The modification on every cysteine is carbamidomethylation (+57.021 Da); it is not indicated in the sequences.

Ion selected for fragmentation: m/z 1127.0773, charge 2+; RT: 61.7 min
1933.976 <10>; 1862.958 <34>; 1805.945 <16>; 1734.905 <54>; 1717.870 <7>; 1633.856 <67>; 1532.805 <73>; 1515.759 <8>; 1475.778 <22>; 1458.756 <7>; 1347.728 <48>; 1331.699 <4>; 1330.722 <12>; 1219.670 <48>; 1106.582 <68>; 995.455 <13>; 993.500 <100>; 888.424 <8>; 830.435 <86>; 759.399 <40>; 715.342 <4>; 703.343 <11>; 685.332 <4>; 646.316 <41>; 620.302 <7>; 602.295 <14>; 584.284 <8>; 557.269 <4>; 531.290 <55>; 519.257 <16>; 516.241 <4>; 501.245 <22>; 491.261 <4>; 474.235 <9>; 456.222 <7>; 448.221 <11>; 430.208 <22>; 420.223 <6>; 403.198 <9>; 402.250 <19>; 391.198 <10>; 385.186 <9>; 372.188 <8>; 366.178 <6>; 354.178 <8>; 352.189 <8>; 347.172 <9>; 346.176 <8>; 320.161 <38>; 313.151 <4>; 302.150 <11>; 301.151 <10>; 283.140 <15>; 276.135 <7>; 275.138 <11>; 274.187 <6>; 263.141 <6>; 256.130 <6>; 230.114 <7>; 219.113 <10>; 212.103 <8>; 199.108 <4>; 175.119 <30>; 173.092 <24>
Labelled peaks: 173.092 b2 | 175.119 y1 | 212.103 GAT-H2O internal | 219.113 AF internal | 230.114 GAT internal | 274.187 y2 | 276.135 FAG internal | 301.151 AGAT internal | 302.150 b3-H2O | 320.161 b3 | 347.172 AFAG internal | 391.198 b4 | 402.250 y3 | 420.223 a5 | 430.208 b5-H2O | 448.221 b5 | 491.261 a6 | 501.245 b6-H2O | 519.257 b6 | 531.290 y4 | 602.295 b7-H2O | 620.302 b7 | 646.316 y5 | 703.343 b8-H2O | 759.399 y6 | 830.435 y7 | 888.424 b10-H2O | 993.500 y8 | 1106.582 y9 | 1219.670 y10 | 1347.728 y11 | 1458.756 y12-NH3 | 1475.778 y12 | 1532.805 y13 | 1633.856 y14 | 1717.870 y15-NH3 | 1734.905 y15 | 1805.945 y16 | 1862.958 y17
Candidates, best first:
1) TAFAGATTGQQLLYALDEQVR - almost certain, 99%
Modified residues: none
Calculated monoisotopic mass: 2252.1437 Da
Precursor mass error: -1.6 ppm
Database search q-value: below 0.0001
Protein: succinate dehydrogenase (sdhA, Q1D6J1)
Location: 126-146
Order taken from the database: T1-A2

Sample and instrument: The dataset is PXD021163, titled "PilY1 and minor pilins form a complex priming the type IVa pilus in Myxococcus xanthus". Origin (species): Myxococcus xanthus DK 1622. Experimental condition: strain: DK1622 derivative. Protease for the digest: trypsin. Instrument | Q Exactive.